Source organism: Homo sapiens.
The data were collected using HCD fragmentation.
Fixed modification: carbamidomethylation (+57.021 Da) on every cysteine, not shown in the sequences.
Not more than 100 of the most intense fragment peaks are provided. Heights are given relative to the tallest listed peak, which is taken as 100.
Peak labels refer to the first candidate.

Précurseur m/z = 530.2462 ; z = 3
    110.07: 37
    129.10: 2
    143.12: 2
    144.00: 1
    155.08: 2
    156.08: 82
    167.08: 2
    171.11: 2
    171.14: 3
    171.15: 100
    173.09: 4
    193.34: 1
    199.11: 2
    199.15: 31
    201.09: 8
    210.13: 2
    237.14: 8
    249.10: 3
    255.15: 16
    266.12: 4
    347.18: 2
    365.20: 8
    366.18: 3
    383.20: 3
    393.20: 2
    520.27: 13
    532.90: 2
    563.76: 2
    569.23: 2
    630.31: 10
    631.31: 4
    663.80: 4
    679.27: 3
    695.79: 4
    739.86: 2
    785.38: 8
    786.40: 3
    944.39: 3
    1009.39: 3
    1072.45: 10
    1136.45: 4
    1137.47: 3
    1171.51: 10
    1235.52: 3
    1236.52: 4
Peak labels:
y1 156.08
y2 255.15
y3 383.20
y4 520.27
y6 785.38
y6 2+ 393.20
y11 2+ 695.79
b2 199.15
y2-H2O 237.14
y3-H2O 365.20
y3-NH3 366.18
y5-NH3 631.31
y11-CH4SO 2+ 663.80
a2 171.15
int VA-CO 143.12
int VA 171.11
int AE-CO 173.09
int AE 201.09
int HQ 266.12
Imm-H 110.07
Likeliest peptide: VVAEM[+15.9949]EEHQHQVH
Confidence: 99%
Not ruled out: none found
Molecular formula: C66H101N21O23S; Monoisotopic mass: 1587.7100 Da; Error: +4.3 ppm; Explained intensity: 80%; Bonds covered: 6 of 12; Protein's organism: Homo sapiens; Measured neutral mass: 1587.717 Da; Residues the ladder does not order: A3-E7, H8-Q9